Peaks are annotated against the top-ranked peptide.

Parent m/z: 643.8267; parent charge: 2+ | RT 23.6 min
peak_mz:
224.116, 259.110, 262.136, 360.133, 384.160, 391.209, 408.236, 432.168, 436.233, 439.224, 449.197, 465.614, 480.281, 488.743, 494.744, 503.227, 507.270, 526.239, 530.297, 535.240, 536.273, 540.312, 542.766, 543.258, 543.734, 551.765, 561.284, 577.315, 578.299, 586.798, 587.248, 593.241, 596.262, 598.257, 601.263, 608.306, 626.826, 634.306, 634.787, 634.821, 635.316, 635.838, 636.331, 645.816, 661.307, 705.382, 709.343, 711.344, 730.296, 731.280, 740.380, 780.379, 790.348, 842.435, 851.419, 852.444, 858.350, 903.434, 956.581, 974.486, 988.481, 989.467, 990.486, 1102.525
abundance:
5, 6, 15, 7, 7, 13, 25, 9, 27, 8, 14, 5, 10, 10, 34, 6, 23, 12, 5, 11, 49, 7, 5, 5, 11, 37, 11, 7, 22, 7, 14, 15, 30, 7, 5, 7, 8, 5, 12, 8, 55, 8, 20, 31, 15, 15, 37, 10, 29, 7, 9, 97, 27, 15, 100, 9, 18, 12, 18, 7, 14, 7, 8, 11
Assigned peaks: 449.20: y3 +C[+57.0215]NR; 596.26: y4 +F; 709.34: y5 +L; 780.38: y6 +A; 851.42: y7 +A; 988.48: y8 +H; 494.74: y8^2; 1102.53: y9 +N; 551.77: y9^2; 608.31: y10^2 +L; 436.23: b4; 507.27: b5 +A; 578.30: b6 +A; 432.17: y3-NH3; 543.26: y9-NH3^2; 561.28: b6-NH3; 408.24: a4; 634.82: prec-H2O^2; 635.32: prec-NH3^2
Sequence: ALNHAALFC[+57.0215]NR
Match probability: 0.99
Monoisotopic mass: 1285.6350 Da
Mass error: +3.0 ppm
Share of listed intensity explained: 51%
Cleavages seen: 8 of 10
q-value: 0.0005

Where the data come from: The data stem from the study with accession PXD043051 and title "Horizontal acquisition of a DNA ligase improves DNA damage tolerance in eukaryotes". The sample derives from Adineta vaga. Conditions of this sample: material: whole animal soluble protein extract. Cleaved with trypsin. Spectrometer: timsTOF Pro.